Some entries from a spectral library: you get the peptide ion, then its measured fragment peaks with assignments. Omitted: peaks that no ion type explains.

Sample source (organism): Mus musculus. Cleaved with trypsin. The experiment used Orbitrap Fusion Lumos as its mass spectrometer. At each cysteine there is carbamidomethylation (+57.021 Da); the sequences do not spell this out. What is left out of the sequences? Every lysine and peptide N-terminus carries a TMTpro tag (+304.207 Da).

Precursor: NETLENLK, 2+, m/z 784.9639
305.216 [44](cleaved tag) 391.262 [7](a1) 419.259 [37](b1) 451.322 [100](y1)
520.308 [17](a2) 548.302 [48](b2) 564.406 [50](y2) 621.355 [11](a3)
631.336 [9](b3-H2O) 649.350 [64](b3) 678.452 [49](y3) 734.439 [18](a4)
744.422 [12](b4-H2O) 762.436 [45](b4) 807.495 [30](y4) 863.478 [12](a5)
891.480 [63](b5) 920.579 [16](y5) 977.530 [11](a6) 1005.522 [72](b6)
1021.632 [13](y6) 1118.609 [28](b7) 1150.676 [9](y7)
Certainty: 0.99